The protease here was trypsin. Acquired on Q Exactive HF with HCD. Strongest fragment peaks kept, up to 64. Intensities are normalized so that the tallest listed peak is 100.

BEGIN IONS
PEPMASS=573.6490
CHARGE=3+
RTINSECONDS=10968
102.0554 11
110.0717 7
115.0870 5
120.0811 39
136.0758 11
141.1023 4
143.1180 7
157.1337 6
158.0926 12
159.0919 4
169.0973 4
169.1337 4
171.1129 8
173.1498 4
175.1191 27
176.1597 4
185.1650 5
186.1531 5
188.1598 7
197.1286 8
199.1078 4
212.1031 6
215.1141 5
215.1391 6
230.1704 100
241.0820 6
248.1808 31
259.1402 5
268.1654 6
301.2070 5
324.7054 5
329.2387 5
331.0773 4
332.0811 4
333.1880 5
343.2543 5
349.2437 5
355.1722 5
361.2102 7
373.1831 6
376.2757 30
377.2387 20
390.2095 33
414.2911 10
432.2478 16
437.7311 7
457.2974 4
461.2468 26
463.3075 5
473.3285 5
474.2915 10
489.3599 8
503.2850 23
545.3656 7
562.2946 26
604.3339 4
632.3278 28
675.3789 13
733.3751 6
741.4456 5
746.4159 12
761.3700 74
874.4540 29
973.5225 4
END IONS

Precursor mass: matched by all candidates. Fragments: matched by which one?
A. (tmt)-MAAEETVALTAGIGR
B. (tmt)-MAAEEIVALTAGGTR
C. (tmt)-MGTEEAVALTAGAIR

Candidate B. Counting the matched b and y ions gives 6 for A, 14 for B and 2 for C.

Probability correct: 0.99
Fragment assignments: {"175.1191": "y1", "333.1880": "y3", "390.2095": "y4", "461.2468": "y5", "562.2946": "y6", "675.3789": "y7", "746.4159": "y8", "361.2102": "b1", "432.2478": "b2", "503.2850": "b3", "632.3278": "b4", "761.3700": "b5", "874.4540": "b6", "973.5225": "b7", "158.0926": "y1-NH3", "259.1402": "y2-NH3", "373.1831": "y4-NH3", "604.3339": "a4", "733.3751": "a5", "143.1180": "VA-CO internal", "171.1129": "VA internal", "197.1286": "LT-H2O internal", "215.1391": "LT internal", "102.0554": "imm E", "230.1704": "whole tag"}